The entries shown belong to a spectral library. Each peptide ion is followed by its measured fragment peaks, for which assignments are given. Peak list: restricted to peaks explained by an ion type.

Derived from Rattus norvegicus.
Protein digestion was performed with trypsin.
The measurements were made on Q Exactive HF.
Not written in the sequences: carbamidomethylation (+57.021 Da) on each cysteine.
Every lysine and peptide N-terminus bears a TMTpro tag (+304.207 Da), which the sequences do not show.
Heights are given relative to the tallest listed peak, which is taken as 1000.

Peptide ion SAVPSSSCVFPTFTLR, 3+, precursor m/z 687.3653
120.08, 93 F immonium
157.10, 30 int. PS-CO
167.08, 40 int. PS-H2O
175.12, 113 y1
185.09, 42 int. PS
199.11, 21 int. PT
232.11, 31 int. CV-CO
248.07, 22 int. SC
254.11, 77 int. PSS-H2O
260.11, 20 int. CV
272.12, 23 int. PSS
389.25, 25 y3
392.25, 46 b1
435.29, 20 a2
463.28, 261 b2
534.36, 100 a3
536.32, 49 y4
562.35, 1000 b3
637.37, 89 y5
659.40, 25 b4
716.41, 19 y6-H2O
717.39, 39 y6-NH3
728.43, 55 b5-H2O
734.42, 714 y6
746.44, 104 b5
815.46, 40 b6-H2O
833.47, 44 b6
864.46, 34 y7-NH3
881.49, 528 y7
902.49, 72 b7-H2O
920.50, 43 b7
980.56, 210 y8
1080.53, 46 b8
1140.59, 113 y9
1179.60, 18 b9
1227.62, 59 y10
1314.65, 38 y11
1401.68, 36 y12
Certainty: firm

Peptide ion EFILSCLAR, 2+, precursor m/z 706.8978
120.08, 80 F immonium
158.09, 35 y1-NH3
175.12, 194 y1
229.13, 21 y2-NH3
246.16, 20 y2
305.21, 34 cleaved tag
359.24, 24 y3
406.26, 19 a1
434.26, 71 b1
581.33, 82 b2
606.30, 39 y5
694.41, 152 b3
719.39, 73 y6
807.49, 75 b4
832.47, 41 y7
876.52, 35 b5-H2O
894.53, 43 b5
979.54, 167 y8
1036.55, 26 b6-H2O
1054.56, 40 b6
1167.65, 26 b7
1412.79, 1000 precursor
Certainty: firm